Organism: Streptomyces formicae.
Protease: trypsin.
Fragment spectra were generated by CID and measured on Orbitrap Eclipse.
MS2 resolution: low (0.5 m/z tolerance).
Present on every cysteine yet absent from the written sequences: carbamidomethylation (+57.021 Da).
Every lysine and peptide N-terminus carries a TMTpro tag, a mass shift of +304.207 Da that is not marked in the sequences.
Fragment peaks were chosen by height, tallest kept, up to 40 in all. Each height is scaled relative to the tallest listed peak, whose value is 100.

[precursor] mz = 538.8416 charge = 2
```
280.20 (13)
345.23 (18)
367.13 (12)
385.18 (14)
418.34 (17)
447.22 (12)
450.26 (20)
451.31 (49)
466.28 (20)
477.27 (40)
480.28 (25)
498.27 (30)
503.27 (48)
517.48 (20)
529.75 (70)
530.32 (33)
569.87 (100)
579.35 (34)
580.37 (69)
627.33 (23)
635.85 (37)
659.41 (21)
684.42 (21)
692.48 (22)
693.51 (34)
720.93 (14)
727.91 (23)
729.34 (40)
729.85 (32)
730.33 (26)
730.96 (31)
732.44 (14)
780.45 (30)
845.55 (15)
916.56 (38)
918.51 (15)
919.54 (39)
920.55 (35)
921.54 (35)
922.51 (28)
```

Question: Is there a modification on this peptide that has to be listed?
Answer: Negative.

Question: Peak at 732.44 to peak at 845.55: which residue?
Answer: The gap is 113.11, which matches leucine or isoleucine (L/I), residue mass 113.08.

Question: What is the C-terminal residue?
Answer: It is arginine (R).

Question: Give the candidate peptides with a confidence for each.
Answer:
1) LVGSAIGR, high, 95%

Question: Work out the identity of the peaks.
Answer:
y3: 345.23
b1: 418.34
y5: 503.27
b2: 517.48
parent-H2O++: 529.75
y7: 659.41
b5: 732.44
b6: 845.55

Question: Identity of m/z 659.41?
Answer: Ion: y7. m/z: 659.41. Corresponds to the last 7 residues (VGSAIGR), charge 1+.

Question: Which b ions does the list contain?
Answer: b1, b2, b5 and b6.

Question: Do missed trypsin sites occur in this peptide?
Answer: No missed sites.

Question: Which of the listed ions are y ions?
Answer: y3, y5 and y7.